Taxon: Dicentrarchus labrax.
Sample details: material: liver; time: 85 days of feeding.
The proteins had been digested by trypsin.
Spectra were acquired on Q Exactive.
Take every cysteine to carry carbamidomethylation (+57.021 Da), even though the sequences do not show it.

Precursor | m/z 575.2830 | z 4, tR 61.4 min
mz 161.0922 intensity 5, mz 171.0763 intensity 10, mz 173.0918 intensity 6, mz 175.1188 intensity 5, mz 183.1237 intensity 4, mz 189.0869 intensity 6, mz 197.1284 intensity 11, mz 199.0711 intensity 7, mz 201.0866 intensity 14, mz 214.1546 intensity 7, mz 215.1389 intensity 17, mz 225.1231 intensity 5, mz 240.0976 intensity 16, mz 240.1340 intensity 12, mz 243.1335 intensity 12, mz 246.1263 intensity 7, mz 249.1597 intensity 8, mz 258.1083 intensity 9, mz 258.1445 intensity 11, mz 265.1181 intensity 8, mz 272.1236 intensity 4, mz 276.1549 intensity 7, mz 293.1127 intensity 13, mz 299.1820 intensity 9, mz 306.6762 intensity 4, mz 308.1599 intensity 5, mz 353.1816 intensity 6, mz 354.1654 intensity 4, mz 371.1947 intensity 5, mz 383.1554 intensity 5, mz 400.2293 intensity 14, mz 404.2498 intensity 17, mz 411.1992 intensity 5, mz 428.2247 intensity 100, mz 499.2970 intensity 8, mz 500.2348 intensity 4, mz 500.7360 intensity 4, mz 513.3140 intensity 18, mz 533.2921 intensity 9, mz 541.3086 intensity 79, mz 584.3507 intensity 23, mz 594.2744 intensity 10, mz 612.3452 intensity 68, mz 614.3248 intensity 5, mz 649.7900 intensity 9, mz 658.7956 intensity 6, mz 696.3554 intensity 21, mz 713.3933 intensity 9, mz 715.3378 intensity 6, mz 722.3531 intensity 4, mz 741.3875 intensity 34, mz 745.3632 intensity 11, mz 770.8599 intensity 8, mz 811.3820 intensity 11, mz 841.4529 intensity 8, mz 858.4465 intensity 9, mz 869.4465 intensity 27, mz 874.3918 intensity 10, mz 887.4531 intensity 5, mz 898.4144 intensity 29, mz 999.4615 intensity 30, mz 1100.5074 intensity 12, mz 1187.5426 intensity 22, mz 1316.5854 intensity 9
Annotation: 276.1549 is y(2); 404.2498 is y(3); 533.2921 is y(4); 696.3554 is y(5); 811.3820 is y(6); 898.4144 is y(7); 999.4615 is y(8); 500.2348 is y(8)++; 1100.5074 is y(9); 1187.5426 is y(10); 594.2744 is y(10)++; 1316.5854 is y(11); 658.7956 is y(11)++; 715.3378 is y(12)++; 500.7360 is y(17)++++; 299.1820 is b(3); 428.2247 is b(4); 541.3086 is b(5); 612.3452 is b(6); 306.6762 is b(6)++; 741.3875 is b(7); 371.1947 is b(7)++; 869.4465 is b(8); 258.1445 is y(2)-H2O; 649.7900 is y(11)-H2O++; 770.8599 is y(13)-NH3++; 411.1992 is b(4)-NH3; 400.2293 is a(4); 513.3140 is a(5); 584.3507 is a(6); 713.3933 is a(7); 841.4529 is a(8); 161.0922 is internal-ST-CO; 171.0763 is internal-ST-H2O; 173.0918 is internal-AE-CO; 189.0869 is internal-ST; 201.0866 is internal-AE; 215.1389 is internal-EI-CO; 225.1231 is internal-EI-H2O; 240.0976 is internal-EQ-H2O; 243.1335 is internal-EI; 258.1083 is internal-EQ; 265.1181 is internal-YE-CO; 272.1236 is internal-AAE; 293.1127 is internal-YE
Rank 1: RAAEIAEQLESTTSDYEKEK
Certainty: 99%
Modified residues: none
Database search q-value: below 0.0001
Protein: 60 kDa heat shock protein, mitochondrial (hspd1, A0A8P4KN40)
Position in protein: 370-389
Measured neutral mass: 2297.103 Da